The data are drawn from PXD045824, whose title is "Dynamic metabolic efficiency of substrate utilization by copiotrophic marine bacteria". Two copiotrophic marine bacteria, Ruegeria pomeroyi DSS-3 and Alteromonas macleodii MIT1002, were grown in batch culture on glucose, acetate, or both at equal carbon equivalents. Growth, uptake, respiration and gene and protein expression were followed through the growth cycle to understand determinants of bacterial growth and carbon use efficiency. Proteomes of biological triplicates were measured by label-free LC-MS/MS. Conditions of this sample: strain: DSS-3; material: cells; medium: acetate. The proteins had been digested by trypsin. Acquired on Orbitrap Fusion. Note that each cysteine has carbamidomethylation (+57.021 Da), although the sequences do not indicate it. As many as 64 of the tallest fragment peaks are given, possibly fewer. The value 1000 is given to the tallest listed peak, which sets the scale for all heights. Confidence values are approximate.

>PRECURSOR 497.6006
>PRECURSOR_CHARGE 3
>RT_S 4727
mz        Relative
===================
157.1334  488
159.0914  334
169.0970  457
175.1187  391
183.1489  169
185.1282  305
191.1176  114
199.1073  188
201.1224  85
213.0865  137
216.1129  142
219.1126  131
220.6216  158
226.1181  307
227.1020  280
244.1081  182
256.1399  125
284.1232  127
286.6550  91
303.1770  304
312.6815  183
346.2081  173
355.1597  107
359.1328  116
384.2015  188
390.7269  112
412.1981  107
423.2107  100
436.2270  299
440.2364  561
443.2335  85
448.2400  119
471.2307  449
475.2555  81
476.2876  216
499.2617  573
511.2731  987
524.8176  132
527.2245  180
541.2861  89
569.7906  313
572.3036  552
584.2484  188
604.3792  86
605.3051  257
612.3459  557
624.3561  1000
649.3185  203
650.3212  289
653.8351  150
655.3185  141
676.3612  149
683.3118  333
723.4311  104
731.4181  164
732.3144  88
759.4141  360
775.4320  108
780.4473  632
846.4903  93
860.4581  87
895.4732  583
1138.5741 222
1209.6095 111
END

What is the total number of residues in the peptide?
14 residues in total.

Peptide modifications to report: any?
No reportable modification.

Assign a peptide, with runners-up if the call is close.
IAPAGWDGVLAHQR [0.99]

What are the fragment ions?
ion	m/z
y1+ +R	175.12
y2+ +Q	303.18
y3+ +H	440.24
y3++	220.62
y4+ +A	511.27
y4++	256.14
y5+ +L	624.36
y5++	312.68
y6+ +V	723.43
y7+ +G	780.45
y7++	390.73
y8+ +D	895.47
y8++	448.24
y10+ +GW	1138.57
y10++	569.79
y11+ +A	1209.61
y11++	605.31
y12++ +P	653.84
y12+++	436.23
b2+ +IA	185.13
y3-NH3+	423.21
b13-NH3++	650.32
a2+	157.13
AP internal	169.10
GW-CO internal	216.11
PAG internal	226.12
GW internal	244.11
GWD internal	359.13
PAGW internal	412.20
PAGWD internal	527.22
PAGWDG internal	584.25
imm W	159.09